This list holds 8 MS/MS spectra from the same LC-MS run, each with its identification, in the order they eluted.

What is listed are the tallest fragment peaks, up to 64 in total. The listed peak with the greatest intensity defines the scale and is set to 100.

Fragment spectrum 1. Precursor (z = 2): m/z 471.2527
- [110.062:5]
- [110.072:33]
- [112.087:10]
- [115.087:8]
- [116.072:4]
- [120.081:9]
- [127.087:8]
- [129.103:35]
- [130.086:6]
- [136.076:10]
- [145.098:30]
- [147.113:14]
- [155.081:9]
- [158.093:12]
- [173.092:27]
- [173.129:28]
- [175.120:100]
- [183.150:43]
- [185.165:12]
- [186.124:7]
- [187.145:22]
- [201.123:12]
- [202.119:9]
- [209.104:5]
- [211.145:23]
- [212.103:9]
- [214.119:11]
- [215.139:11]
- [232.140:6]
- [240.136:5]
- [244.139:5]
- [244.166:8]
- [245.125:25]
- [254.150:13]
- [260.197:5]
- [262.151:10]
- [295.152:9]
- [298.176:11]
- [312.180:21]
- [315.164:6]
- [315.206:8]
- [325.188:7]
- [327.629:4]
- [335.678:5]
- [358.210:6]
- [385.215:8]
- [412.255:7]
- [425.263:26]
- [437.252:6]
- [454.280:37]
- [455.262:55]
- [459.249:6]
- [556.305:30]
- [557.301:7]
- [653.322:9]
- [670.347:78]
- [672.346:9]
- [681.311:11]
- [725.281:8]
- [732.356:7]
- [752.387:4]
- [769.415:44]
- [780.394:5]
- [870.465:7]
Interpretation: ATVNMLHR
Match confidence: 99%
Peak assignments:
- [110.062:5] = none
- [110.072:33] = Imm-H
- [112.087:10] = Imm-R-NH3
- [115.087:8] = none
- [116.072:4] = none
- [120.081:9] = none
- [127.087:8] = none
- [129.103:35] = none
- [130.086:6] = none
- [136.076:10] = none
- [145.098:30] = a2+
- [147.113:14] = none
- [155.081:9] = b2-H2O+
- [158.093:12] = y1-NH3+
- [173.092:27] = b2+
- [173.129:28] = int(TV-CO)
- [175.120:100] = y1+
- [183.150:43] = none
- [185.165:12] = none
- [186.124:7] = int(VN-CO)
- [187.145:22] = none
- [201.123:12] = int(TV)
- [202.119:9] = none
- [209.104:5] = none
- [211.145:23] = none
- [212.103:9] = none
- [214.119:11] = int(VN)
- [215.139:11] = none
- [232.140:6] = none
- [240.136:5] = none
- [244.139:5] = none
- [244.166:8] = a3+
- [245.125:25] = none
- [254.150:13] = b3-H2O+
- [260.197:5] = none
- [262.151:10] = none
- [295.152:9] = y2-NH3+
- [298.176:11] = none
- [312.180:21] = y2+
- [315.164:6] = none
- [315.206:8] = none
- [325.188:7] = none
- [327.629:4] = none
- [335.678:5] = y5++
- [358.210:6] = none
- [385.215:8] = y6++
- [412.255:7] = none
- [425.263:26] = y3+
- [437.252:6] = none
- [454.280:37] = none
- [455.262:55] = none
- [459.249:6] = none
- [556.305:30] = y4+
- [557.301:7] = none
- [653.322:9] = y5-NH3+
- [670.347:78] = y5+
- [672.346:9] = none
- [681.311:11] = none
- [725.281:8] = none
- [732.356:7] = none
- [752.387:4] = y6-NH3+
- [769.415:44] = y6+
- [780.394:5] = none
- [870.465:7] = y7+

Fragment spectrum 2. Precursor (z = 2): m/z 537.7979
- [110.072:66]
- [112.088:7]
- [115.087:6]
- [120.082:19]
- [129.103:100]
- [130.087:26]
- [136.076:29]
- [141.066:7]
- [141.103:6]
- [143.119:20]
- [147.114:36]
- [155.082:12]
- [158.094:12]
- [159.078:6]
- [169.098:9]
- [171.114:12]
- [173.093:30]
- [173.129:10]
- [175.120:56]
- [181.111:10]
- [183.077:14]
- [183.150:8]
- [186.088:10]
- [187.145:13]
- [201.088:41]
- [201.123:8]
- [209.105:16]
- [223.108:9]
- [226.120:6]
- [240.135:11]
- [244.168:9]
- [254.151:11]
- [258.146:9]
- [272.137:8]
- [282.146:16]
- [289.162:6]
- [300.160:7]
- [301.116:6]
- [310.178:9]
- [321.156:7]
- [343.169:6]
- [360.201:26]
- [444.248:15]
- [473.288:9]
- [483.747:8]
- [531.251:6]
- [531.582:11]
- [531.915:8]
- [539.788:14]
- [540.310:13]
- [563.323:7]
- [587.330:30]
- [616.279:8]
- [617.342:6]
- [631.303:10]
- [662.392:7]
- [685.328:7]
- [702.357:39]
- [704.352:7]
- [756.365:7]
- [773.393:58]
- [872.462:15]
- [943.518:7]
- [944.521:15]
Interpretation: KEVTPEMLK
Match confidence: 90%
Peak assignments:
- [110.072:66] = none
- [112.088:7] = none
- [115.087:6] = none
- [120.082:19] = none
- [129.103:100] = y1-H2O+
- [130.087:26] = y1-NH3+
- [136.076:29] = none
- [141.066:7] = none
- [141.103:6] = none
- [143.119:20] = none
- [147.114:36] = y1+
- [155.082:12] = none
- [158.094:12] = none
- [159.078:6] = none
- [169.098:9] = none
- [171.114:12] = none
- [173.093:30] = none
- [173.129:10] = none
- [175.120:56] = none
- [181.111:10] = none
- [183.077:14] = none
- [183.150:8] = none
- [186.088:10] = none
- [187.145:13] = none
- [201.088:41] = none
- [201.123:8] = none
- [209.105:16] = none
- [223.108:9] = none
- [226.120:6] = none
- [240.135:11] = b2-H2O+
- [244.168:9] = none
- [254.151:11] = none
- [258.146:9] = b2+
- [272.137:8] = none
- [282.146:16] = none
- [289.162:6] = none
- [300.160:7] = y5-H2O++
- [301.116:6] = none
- [310.178:9] = none
- [321.156:7] = none
- [343.169:6] = none
- [360.201:26] = none
- [444.248:15] = none
- [473.288:9] = none
- [483.747:8] = none
- [531.251:6] = none
- [531.582:11] = none
- [531.915:8] = none
- [539.788:14] = none
- [540.310:13] = none
- [563.323:7] = none
- [587.330:30] = none
- [616.279:8] = none
- [617.342:6] = y5+
- [631.303:10] = none
- [662.392:7] = none
- [685.328:7] = none
- [702.357:39] = none
- [704.352:7] = none
- [756.365:7] = none
- [773.393:58] = none
- [872.462:15] = none
- [943.518:7] = none
- [944.521:15] = none

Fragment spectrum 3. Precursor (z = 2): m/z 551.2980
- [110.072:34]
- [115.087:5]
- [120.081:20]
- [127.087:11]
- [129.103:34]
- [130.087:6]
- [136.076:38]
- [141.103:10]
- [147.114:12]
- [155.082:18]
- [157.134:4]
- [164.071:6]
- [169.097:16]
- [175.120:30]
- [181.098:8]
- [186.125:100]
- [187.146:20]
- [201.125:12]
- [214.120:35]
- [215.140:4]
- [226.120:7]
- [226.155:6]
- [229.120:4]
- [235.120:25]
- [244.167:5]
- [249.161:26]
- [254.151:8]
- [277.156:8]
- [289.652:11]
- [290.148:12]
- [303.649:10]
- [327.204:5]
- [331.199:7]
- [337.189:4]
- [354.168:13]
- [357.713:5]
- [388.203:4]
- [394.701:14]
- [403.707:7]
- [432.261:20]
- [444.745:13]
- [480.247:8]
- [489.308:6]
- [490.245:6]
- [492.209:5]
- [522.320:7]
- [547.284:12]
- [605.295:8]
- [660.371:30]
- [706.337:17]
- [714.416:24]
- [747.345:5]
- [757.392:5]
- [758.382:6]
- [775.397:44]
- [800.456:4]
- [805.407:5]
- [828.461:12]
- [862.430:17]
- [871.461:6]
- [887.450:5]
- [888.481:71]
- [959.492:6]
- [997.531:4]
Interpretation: NVLDIDKER
Match confidence: 99%
Peak assignments:
- [110.072:34] = none
- [115.087:5] = none
- [120.081:20] = none
- [127.087:11] = none
- [129.103:34] = none
- [130.087:6] = none
- [136.076:38] = none
- [141.103:10] = none
- [147.114:12] = none
- [155.082:18] = none
- [157.134:4] = none
- [164.071:6] = none
- [169.097:16] = none
- [175.120:30] = y1+
- [181.098:8] = none
- [186.125:100] = a2+
- [187.146:20] = none
- [201.125:12] = int(LD-CO)
- [214.120:35] = b2+
- [215.140:4] = none
- [226.120:7] = none
- [226.155:6] = none
- [229.120:4] = int(LD)
- [235.120:25] = none
- [244.167:5] = none
- [249.161:26] = none
- [254.151:8] = none
- [277.156:8] = none
- [289.652:11] = none
- [290.148:12] = none
- [303.649:10] = none
- [327.204:5] = b3+
- [331.199:7] = none
- [337.189:4] = none
- [354.168:13] = none
- [357.713:5] = none
- [388.203:4] = y6++
- [394.701:14] = none
- [403.707:7] = none
- [432.261:20] = y3+
- [444.745:13] = y7++
- [480.247:8] = none
- [489.308:6] = none
- [490.245:6] = none
- [492.209:5] = none
- [522.320:7] = none
- [547.284:12] = y4+
- [605.295:8] = none
- [660.371:30] = y5+
- [706.337:17] = none
- [714.416:24] = none
- [747.345:5] = none
- [757.392:5] = y6-H2O+
- [758.382:6] = none
- [775.397:44] = y6+
- [800.456:4] = none
- [805.407:5] = none
- [828.461:12] = none
- [862.430:17] = none
- [871.461:6] = y7-NH3+
- [887.450:5] = none
- [888.481:71] = y7+
- [959.492:6] = none
- [997.531:4] = none

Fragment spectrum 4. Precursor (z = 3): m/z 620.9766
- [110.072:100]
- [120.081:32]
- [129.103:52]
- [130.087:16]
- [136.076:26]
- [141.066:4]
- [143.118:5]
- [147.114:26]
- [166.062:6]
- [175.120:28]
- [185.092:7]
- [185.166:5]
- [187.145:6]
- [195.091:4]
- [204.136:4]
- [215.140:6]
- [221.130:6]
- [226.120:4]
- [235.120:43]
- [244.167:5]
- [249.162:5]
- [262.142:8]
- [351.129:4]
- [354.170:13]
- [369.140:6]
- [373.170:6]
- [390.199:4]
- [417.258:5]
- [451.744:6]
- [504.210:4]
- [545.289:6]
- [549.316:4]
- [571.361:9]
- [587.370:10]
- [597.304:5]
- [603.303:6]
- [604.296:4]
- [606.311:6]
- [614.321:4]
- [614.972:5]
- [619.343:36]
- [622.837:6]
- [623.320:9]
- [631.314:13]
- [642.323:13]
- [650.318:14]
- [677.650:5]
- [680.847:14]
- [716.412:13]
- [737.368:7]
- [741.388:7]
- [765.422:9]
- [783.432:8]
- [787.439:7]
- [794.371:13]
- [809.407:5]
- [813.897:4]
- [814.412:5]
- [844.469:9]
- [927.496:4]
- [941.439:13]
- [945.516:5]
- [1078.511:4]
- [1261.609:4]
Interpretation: HPHQLGLHFGSPYQDK
Match confidence: 99%
Peak assignments:
- [110.072:100] = Imm-H
- [120.081:32] = Imm-F
- [129.103:52] = y1-H2O+
- [130.087:16] = y1-NH3+
- [136.076:26] = Imm-Y
- [141.066:4] = none
- [143.118:5] = none
- [147.114:26] = y1+
- [166.062:6] = none
- [175.120:28] = none
- [185.092:7] = int(SP)
- [185.166:5] = none
- [187.145:6] = none
- [195.091:4] = none
- [204.136:4] = none
- [215.140:6] = none
- [221.130:6] = none
- [226.120:4] = none
- [235.120:43] = b2+
- [244.167:5] = none
- [249.162:5] = none
- [262.142:8] = y2+
- [351.129:4] = none
- [354.170:13] = b3-H2O+
- [369.140:6] = none
- [373.170:6] = y3-NH3+
- [390.199:4] = y3+
- [417.258:5] = none
- [451.744:6] = b8-H2O++
- [504.210:4] = int(PYQD)
- [545.289:6] = none
- [549.316:4] = none
- [571.361:9] = none
- [587.370:10] = none
- [597.304:5] = b11-H2O++
- [603.303:6] = none
- [604.296:4] = none
- [606.311:6] = b11++
- [614.321:4] = none
- [614.972:5] = prec-H2O+++
- [619.343:36] = none
- [622.837:6] = none
- [623.320:9] = none
- [631.314:13] = none
- [642.323:13] = none
- [650.318:14] = y5+
- [677.650:5] = none
- [680.847:14] = none
- [716.412:13] = none
- [737.368:7] = none
- [741.388:7] = none
- [765.422:9] = b7-H2O+
- [783.432:8] = b7+
- [787.439:7] = none
- [794.371:13] = y7+
- [809.407:5] = none
- [813.897:4] = none
- [814.412:5] = none
- [844.469:9] = none
- [927.496:4] = none
- [941.439:13] = y8+
- [945.516:5] = none
- [1078.511:4] = y9+
- [1261.609:4] = none

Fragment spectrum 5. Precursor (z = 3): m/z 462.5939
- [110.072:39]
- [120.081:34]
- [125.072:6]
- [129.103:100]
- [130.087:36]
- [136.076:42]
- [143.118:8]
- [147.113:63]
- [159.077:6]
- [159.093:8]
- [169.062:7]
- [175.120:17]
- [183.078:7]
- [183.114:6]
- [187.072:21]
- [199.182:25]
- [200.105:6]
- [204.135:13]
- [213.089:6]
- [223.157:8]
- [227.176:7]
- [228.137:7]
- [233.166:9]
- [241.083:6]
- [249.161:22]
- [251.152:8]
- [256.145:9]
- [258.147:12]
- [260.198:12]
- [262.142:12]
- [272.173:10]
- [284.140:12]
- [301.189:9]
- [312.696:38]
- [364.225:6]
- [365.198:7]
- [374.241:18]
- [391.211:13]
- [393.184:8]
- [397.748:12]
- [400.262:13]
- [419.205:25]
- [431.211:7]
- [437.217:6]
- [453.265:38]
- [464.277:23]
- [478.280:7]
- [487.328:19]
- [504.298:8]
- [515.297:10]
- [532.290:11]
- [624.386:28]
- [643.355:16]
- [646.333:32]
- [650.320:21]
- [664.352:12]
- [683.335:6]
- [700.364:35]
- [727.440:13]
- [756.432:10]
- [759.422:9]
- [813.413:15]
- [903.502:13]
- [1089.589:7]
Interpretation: KAPWFIQDKPR
Match confidence: 90%
Peak assignments:
- [110.072:39] = none
- [120.081:34] = Imm-F
- [125.072:6] = none
- [129.103:100] = none
- [130.087:36] = none
- [136.076:42] = none
- [143.118:8] = none
- [147.113:63] = none
- [159.077:6] = none
- [159.093:8] = Imm-W
- [169.062:7] = none
- [175.120:17] = y1+
- [183.078:7] = none
- [183.114:6] = b2-NH3+
- [187.072:21] = none
- [199.182:25] = none
- [200.105:6] = none
- [204.135:13] = none
- [213.089:6] = none
- [223.157:8] = none
- [227.176:7] = none
- [228.137:7] = none
- [233.166:9] = none
- [241.083:6] = none
- [249.161:22] = none
- [251.152:8] = none
- [256.145:9] = none
- [258.147:12] = y4++
- [260.198:12] = none
- [262.142:12] = none
- [272.173:10] = y2+
- [284.140:12] = none
- [301.189:9] = none
- [312.696:38] = none
- [364.225:6] = none
- [365.198:7] = none
- [374.241:18] = none
- [391.211:13] = none
- [393.184:8] = none
- [397.748:12] = none
- [400.262:13] = y3+
- [419.205:25] = none
- [431.211:7] = none
- [437.217:6] = none
- [453.265:38] = none
- [464.277:23] = none
- [478.280:7] = none
- [487.328:19] = none
- [504.298:8] = none
- [515.297:10] = y4+
- [532.290:11] = none
- [624.386:28] = none
- [643.355:16] = y5+
- [646.333:32] = none
- [650.320:21] = none
- [664.352:12] = none
- [683.335:6] = none
- [700.364:35] = none
- [727.440:13] = none
- [756.432:10] = y6+
- [759.422:9] = none
- [813.413:15] = none
- [903.502:13] = y7+
- [1089.589:7] = y8+

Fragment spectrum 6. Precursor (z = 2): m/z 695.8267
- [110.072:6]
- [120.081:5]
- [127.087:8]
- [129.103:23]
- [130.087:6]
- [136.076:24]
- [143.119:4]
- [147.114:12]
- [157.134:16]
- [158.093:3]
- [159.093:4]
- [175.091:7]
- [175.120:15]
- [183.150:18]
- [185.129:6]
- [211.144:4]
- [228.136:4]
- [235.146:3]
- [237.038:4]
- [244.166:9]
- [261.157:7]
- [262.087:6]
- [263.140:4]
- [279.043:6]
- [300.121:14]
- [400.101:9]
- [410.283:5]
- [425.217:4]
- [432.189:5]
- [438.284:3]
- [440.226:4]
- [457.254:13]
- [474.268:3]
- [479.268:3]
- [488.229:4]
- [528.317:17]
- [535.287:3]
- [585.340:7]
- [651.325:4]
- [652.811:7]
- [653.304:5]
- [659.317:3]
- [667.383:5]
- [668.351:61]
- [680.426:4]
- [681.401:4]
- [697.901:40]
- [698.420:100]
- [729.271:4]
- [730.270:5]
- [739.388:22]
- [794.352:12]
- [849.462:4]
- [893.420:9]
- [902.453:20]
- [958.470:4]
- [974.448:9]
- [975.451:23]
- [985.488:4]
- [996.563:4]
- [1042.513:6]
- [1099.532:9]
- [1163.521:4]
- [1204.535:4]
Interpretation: GGIGGM(ox)YAPNPANR
Match confidence: 90%
Peak assignments:
- [110.072:6] = none
- [120.081:5] = none
- [127.087:8] = none
- [129.103:23] = none
- [130.087:6] = none
- [136.076:24] = Imm-Y
- [143.119:4] = none
- [147.114:12] = none
- [157.134:16] = none
- [158.093:3] = y1-NH3+
- [159.093:4] = none
- [175.091:7] = none
- [175.120:15] = y1+
- [183.150:18] = none
- [185.129:6] = none
- [211.144:4] = none
- [228.136:4] = b3+
- [235.146:3] = none
- [237.038:4] = none
- [244.166:9] = none
- [261.157:7] = none
- [262.087:6] = int(GGM(ox))
- [263.140:4] = none
- [279.043:6] = none
- [300.121:14] = none
- [400.101:9] = none
- [410.283:5] = none
- [425.217:4] = b6-CH4SO+
- [432.189:5] = none
- [438.284:3] = none
- [440.226:4] = y4-NH3+
- [457.254:13] = y4+
- [474.268:3] = none
- [479.268:3] = none
- [488.229:4] = none
- [528.317:17] = none
- [535.287:3] = none
- [585.340:7] = none
- [651.325:4] = y6-NH3+
- [652.811:7] = none
- [653.304:5] = none
- [659.317:3] = b8-CH4SO+
- [667.383:5] = none
- [668.351:61] = y6+
- [680.426:4] = none
- [681.401:4] = none
- [697.901:40] = none
- [698.420:100] = none
- [729.271:4] = none
- [730.270:5] = none
- [739.388:22] = y7+
- [794.352:12] = none
- [849.462:4] = none
- [893.420:9] = none
- [902.453:20] = y8+
- [958.470:4] = none
- [974.448:9] = none
- [975.451:23] = none
- [985.488:4] = y9-CH4SO+
- [996.563:4] = none
- [1042.513:6] = y10-CH4SO+
- [1099.532:9] = y11-CH4SO+
- [1163.521:4] = none
- [1204.535:4] = none

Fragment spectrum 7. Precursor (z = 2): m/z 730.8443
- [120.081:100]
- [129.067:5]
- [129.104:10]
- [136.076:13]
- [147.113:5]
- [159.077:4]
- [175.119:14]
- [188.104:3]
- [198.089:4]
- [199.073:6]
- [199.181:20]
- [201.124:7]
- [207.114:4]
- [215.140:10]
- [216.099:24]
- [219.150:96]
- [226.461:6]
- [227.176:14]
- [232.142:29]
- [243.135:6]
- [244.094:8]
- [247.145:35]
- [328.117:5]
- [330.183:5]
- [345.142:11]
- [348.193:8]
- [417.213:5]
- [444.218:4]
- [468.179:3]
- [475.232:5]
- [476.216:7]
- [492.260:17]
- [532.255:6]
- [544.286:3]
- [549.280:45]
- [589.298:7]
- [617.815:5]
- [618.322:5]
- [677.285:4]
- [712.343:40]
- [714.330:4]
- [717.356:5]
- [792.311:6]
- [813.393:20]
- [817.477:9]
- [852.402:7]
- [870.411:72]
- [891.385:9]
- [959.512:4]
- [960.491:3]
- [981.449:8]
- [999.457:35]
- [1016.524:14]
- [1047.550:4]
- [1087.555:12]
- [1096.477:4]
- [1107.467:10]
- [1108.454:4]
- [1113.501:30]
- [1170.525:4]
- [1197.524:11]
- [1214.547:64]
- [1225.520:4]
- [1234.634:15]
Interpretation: FVTNEGTYGPYGR
Match confidence: 99%
Peak assignments:
- [120.081:100] = Imm-F
- [129.067:5] = none
- [129.104:10] = none
- [136.076:13] = Imm-Y
- [147.113:5] = none
- [159.077:4] = int(GT)
- [175.119:14] = y1+
- [188.104:3] = int(TN-CO)
- [198.089:4] = int(TN-H2O)
- [199.073:6] = none
- [199.181:20] = none
- [201.124:7] = int(VT)
- [207.114:4] = none
- [215.140:10] = none
- [216.099:24] = int(TN)
- [219.150:96] = a2+
- [226.461:6] = none
- [227.176:14] = none
- [232.142:29] = y2+
- [243.135:6] = none
- [244.094:8] = int(NE)
- [247.145:35] = b2+
- [328.117:5] = none
- [330.183:5] = b3-H2O+
- [345.142:11] = int(TNE)
- [348.193:8] = b3+
- [417.213:5] = none
- [444.218:4] = none
- [468.179:3] = none
- [475.232:5] = y4-NH3+
- [476.216:7] = none
- [492.260:17] = y4+
- [532.255:6] = y5-NH3+
- [544.286:3] = none
- [549.280:45] = y5+
- [589.298:7] = none
- [617.815:5] = none
- [618.322:5] = none
- [677.285:4] = none
- [712.343:40] = y6+
- [714.330:4] = none
- [717.356:5] = none
- [792.311:6] = none
- [813.393:20] = y7+
- [817.477:9] = none
- [852.402:7] = y8-H2O+
- [870.411:72] = y8+
- [891.385:9] = none
- [959.512:4] = none
- [960.491:3] = none
- [981.449:8] = y9-H2O+
- [999.457:35] = y9+
- [1016.524:14] = none
- [1047.550:4] = none
- [1087.555:12] = none
- [1096.477:4] = y10-NH3+
- [1107.467:10] = none
- [1108.454:4] = none
- [1113.501:30] = y10+
- [1170.525:4] = none
- [1197.524:11] = y11-NH3+
- [1214.547:64] = y11+
- [1225.520:4] = none
- [1234.634:15] = none

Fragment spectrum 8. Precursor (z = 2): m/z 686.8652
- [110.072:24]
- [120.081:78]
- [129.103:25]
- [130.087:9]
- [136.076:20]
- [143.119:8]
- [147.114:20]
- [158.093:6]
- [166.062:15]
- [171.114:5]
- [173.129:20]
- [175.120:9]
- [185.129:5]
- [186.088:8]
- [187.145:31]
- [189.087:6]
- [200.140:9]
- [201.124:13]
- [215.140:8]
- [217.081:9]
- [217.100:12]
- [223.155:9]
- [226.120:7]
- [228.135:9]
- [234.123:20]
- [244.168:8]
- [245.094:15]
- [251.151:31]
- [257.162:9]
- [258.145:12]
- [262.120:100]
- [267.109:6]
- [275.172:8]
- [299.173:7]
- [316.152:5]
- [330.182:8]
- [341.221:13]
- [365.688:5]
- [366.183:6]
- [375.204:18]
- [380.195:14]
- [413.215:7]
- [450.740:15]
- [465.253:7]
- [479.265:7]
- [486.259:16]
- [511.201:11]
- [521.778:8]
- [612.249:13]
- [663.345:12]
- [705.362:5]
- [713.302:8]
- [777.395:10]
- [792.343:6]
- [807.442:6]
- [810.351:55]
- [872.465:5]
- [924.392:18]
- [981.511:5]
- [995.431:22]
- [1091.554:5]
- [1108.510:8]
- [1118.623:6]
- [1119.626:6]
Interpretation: TVAGPAVNPAGSFGK
Match confidence: 90%
Peak assignments:
- [110.072:24] = none
- [120.081:78] = Imm-F
- [129.103:25] = y1-H2O+
- [130.087:9] = y1-NH3+
- [136.076:20] = none
- [143.119:8] = none
- [147.114:20] = y1+
- [158.093:6] = none
- [166.062:15] = none
- [171.114:5] = none
- [173.129:20] = a2+
- [175.120:9] = none
- [185.129:5] = none
- [186.088:8] = none
- [187.145:31] = none
- [189.087:6] = none
- [200.140:9] = none
- [201.124:13] = b2+
- [215.140:8] = none
- [217.081:9] = none
- [217.100:12] = none
- [223.155:9] = none
- [226.120:7] = int(AGP)
- [228.135:9] = int(VAG)
- [234.123:20] = none
- [244.168:8] = a3+
- [245.094:15] = none
- [251.151:31] = none
- [257.162:9] = none
- [258.145:12] = none
- [262.120:100] = none
- [267.109:6] = none
- [275.172:8] = none
- [299.173:7] = none
- [316.152:5] = none
- [330.182:8] = none
- [341.221:13] = none
- [365.688:5] = none
- [366.183:6] = none
- [375.204:18] = none
- [380.195:14] = y8-H2O++
- [413.215:7] = none
- [450.740:15] = none
- [465.253:7] = y10-H2O++
- [479.265:7] = b6-H2O+
- [486.259:16] = none
- [511.201:11] = none
- [521.778:8] = none
- [612.249:13] = none
- [663.345:12] = y7+
- [705.362:5] = none
- [713.302:8] = none
- [777.395:10] = y8+
- [792.343:6] = none
- [807.442:6] = b9+
- [810.351:55] = none
- [872.465:5] = none
- [924.392:18] = none
- [981.511:5] = none
- [995.431:22] = none
- [1091.554:5] = none
- [1108.510:8] = none
- [1118.623:6] = none
- [1119.626:6] = none

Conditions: The proteins underwent trypsin digestion. MS/MS fragmentation: HCD.